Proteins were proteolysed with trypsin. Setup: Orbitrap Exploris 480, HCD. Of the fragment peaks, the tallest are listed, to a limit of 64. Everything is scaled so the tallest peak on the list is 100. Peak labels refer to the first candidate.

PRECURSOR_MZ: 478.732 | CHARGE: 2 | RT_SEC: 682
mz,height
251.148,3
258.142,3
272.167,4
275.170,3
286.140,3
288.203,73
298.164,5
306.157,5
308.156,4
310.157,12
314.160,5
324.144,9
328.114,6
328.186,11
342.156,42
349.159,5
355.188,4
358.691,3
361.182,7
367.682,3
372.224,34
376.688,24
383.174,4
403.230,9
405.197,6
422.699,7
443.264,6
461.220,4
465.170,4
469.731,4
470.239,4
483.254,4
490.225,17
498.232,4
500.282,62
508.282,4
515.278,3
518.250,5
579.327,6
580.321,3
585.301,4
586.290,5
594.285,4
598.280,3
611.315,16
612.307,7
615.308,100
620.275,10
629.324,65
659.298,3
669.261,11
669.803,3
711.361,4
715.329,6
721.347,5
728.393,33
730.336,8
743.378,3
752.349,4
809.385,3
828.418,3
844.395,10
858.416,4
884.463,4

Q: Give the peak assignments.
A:
| m/z | ion |
|---|---|
| 288.203 | y2+ |
| 403.230 | y3+ |
| 518.250 | y4+ |
| 615.308 | y5+ |
| 308.156 | y5++ |
| 376.688 | y6++ |
| 809.385 | y7+ |
| 405.197 | y7++ |
| 342.156 | b3+ |
| 669.261 | b6+ |
| 598.280 | y5-NH3+ |
| 367.682 | y6-H2O++ |
| 324.144 | b3-H2O+ |
| 314.160 | a3+ |
| 469.731 | prec-H2O++ |
| 328.114 | internal PDD |
| 465.170 | internal HPDD |

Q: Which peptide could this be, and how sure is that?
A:
#1 FGHPDDLR - very high, 99%

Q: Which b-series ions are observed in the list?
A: b3 and b6.

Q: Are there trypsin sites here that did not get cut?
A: No site was missed.

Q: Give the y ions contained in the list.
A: y2, y3, y4, y5, y6 and y7.